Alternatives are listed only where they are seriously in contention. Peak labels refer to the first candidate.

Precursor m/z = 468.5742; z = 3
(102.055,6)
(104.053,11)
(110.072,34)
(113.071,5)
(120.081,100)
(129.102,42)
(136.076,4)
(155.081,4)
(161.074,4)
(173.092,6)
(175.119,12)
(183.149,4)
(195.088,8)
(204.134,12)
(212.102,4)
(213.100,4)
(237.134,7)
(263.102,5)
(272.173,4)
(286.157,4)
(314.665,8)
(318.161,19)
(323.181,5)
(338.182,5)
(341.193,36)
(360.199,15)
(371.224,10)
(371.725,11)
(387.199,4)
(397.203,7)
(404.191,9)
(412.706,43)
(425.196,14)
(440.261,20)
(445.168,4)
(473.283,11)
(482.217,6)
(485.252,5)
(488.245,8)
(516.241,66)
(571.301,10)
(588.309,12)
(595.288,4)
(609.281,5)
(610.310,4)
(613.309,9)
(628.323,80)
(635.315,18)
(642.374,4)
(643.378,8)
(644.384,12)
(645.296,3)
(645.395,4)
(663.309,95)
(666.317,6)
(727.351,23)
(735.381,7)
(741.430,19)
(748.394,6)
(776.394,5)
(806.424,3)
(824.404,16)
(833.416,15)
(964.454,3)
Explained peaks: 204.134 [y2 +GK] | 341.193 [y3 +H] | 440.261 [y4 +V] | 571.301 [y5 +M] | 286.157 [y5^2+] | 628.323 [y6 +G] | 314.665 [y6^2+] | 387.199 [b3 +TRE] | 516.241 [b4 +E] | 663.309 [b5 +F] | 776.394 [b6 +L] | 833.416 [b7 +G] | 964.454 [b8 +M] | 129.102 [y1-H2O] | 323.181 [y3-H2O] | 645.296 [b5-H2O] | 488.245 [a4] | 635.315 [a5] | 748.394 [a6] | 195.088 [internal-HG] | 237.134 [internal-VH] | 425.196 [internal-GMVH] | 102.055 [immonium E] | 104.053 [immonium M] | 110.072 [immonium H] | 120.081 [immonium F]
Proposed peptide: TREEFLGMVHGK
Estimated confidence: 0.99
Other candidates: nothing close
Molecular formula: C61H98N18O18S
Mass error: -1.4 ppm
Bonds covered: 8 of 11
Neutral mass: 1402.701 Da

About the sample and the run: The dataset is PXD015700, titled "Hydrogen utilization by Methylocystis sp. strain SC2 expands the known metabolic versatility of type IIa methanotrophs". The sample under study is from Methylocystis hydrogenophila. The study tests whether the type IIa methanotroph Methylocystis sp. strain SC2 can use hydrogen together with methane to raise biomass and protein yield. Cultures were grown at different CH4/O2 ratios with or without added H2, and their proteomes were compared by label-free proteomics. Conditions of this sample: strain: SC2; material: cells. The peptides come from proteins digested with trypsin. The instrument in this experiment was Q Exactive.